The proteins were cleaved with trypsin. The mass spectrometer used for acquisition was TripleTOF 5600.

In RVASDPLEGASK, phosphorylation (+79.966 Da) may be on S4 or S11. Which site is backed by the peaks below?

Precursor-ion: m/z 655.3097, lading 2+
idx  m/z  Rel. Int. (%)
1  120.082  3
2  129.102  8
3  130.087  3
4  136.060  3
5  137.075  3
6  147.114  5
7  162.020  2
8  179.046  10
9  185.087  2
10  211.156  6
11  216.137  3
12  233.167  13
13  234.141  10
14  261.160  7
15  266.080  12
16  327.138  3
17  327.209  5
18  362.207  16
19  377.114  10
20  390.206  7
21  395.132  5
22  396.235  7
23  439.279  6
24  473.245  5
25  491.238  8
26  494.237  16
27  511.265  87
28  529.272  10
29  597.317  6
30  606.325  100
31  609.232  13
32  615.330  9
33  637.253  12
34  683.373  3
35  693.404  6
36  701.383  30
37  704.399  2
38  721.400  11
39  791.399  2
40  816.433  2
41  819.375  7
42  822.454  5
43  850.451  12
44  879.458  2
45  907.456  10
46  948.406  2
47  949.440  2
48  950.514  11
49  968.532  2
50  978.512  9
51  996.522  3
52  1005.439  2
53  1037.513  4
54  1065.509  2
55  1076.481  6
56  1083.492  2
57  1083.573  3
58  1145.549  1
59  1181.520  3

S4 bears the modification, and the peptide is RVAS[+79.9663]DPLEGASK. The observation of y4 at 362.207, b5 at 609.232 and y7 at 701.383 is consistent with S4 and inconsistent with S11.

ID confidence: 99%
Peak labels: 147.114 is y1 +K | 234.141 is y2 +S | 362.207 is y4 +GA | 491.238 is y5 +E | 701.383 is y7 +PL | 327.209 is b3 +RVA | 609.232 is b5 +S[+79.9663]D | 819.375 is b7 +PL | 948.406 is b8 +E | 1005.439 is b9 +G | 1076.481 is b10 +A | 129.102 is y1-H2O | 130.087 is y1-NH3 | 216.137 is y2-H2O | 683.373 is y7-H2O | 396.235 is b4-H3PO4 | 511.265 is b5-H3PO4 | 721.400 is b7-H3PO4 | 850.451 is b8-H3PO4 | 907.456 is b9-H3PO4 | 978.512 is b10-H3PO4 | 606.325 is prec-H3PO4²⁺